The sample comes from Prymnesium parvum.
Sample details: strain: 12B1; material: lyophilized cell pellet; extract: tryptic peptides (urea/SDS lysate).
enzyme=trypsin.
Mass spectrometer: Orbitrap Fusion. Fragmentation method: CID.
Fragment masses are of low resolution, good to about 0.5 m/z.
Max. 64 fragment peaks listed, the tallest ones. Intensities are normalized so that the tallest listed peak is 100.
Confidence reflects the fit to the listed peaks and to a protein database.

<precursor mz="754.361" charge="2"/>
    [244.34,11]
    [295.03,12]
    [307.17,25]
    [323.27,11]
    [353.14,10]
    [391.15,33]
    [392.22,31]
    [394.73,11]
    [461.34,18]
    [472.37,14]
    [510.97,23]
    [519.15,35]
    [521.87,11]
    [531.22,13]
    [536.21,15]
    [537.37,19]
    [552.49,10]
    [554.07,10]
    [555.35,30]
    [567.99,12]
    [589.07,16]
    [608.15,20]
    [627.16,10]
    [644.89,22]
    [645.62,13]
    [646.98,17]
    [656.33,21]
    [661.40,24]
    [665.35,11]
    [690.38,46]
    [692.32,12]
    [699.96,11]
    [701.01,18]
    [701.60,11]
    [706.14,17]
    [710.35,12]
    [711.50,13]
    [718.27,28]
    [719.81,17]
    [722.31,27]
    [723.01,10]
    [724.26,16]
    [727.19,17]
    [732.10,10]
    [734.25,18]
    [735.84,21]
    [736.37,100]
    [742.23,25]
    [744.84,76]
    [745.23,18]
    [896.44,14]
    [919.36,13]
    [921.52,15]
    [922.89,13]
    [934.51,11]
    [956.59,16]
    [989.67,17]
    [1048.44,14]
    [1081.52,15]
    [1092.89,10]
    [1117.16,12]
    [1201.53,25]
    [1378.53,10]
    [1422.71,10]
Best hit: KGQLC[+57.0215]TSLTPDC[+57.0215]K, 0.95
Mods: carbamidomethylation on C5 and carbamidomethylation on C12 | Elemental formula: C61H106N18O22S2 | Monoisotopic mass: 1506.7170 Da | Intensity explained: 17% | Bond coverage: 5 of 12 | Source protein: AMP-dependent synthetase/ligase domain-containing protein (AB1Y20_017771, A0AB34JMP8) | Protein positions: 117-129 | Order not fixed by the main ion series: G2-L4, T6-T9, P10-D11, C12-K13
Peak annotations:
y2: 307.17
y4: 519.15
y8: 921.52
y8²⁺: 461.34
y9: 1081.52
y12²⁺: 690.38
b9: 989.67
b11: 1201.53
precursor-H2O²⁺: 745.23